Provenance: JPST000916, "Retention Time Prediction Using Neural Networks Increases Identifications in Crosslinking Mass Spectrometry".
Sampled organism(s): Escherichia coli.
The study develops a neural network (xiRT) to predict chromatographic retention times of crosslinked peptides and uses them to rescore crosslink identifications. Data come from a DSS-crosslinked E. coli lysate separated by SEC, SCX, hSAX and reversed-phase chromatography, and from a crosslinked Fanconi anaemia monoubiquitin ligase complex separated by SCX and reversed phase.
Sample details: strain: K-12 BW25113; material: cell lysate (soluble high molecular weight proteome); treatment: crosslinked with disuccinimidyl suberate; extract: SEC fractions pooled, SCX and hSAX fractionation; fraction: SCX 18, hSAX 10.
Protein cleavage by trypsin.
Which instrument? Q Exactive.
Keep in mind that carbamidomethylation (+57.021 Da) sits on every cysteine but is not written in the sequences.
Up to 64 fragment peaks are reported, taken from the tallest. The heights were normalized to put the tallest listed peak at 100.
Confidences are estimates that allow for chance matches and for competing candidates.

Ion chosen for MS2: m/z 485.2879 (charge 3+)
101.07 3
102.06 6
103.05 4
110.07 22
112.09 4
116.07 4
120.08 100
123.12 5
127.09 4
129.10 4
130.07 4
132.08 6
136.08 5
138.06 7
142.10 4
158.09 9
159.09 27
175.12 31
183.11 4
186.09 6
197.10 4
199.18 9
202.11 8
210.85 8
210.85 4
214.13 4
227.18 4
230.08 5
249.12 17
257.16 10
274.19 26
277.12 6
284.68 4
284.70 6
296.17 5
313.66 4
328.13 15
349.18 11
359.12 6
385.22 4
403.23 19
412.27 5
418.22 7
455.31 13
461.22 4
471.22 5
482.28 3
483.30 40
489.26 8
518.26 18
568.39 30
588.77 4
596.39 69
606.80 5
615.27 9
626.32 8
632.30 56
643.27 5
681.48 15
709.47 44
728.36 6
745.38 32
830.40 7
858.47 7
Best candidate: GRVVAILLNDEVR, probability 99%
PTMs: none; Chemical formula: C63H112N20O19; Calculated monoisotopic mass: 1452.8413 Da; Error: +0.4 ppm; From protein: Catalase HPII (katE, P21179); Measured neutral mass: 1452.842 Da
Fragment assignments: 596.39 -> b6 | 632.30 -> y5 | 709.47 -> b7 | 483.30 -> b5 | 745.38 -> y6 | 175.12 -> y1 | 568.39 -> a6 | 274.19 -> y2 | 403.23 -> y3 | 518.26 -> y4 | 681.48 -> a7 | 455.31 -> a5 | 257.16 -> y2-17 | 615.27 -> y5-17 | 158.09 -> y1-17 | 199.18 -> int(IL-28) | 858.47 -> y7 | 728.36 -> y6-17 | 102.06 -> E immonium | 359.12 -> int(NDE) | 412.27 -> b4 | 296.17 -> b3-17 | 230.08 -> int(ND) | 227.18 -> int(IL) | 385.22 -> y3-18 | 197.10 -> b2-17 | 112.09 -> R-17 immonium | 214.13 -> b2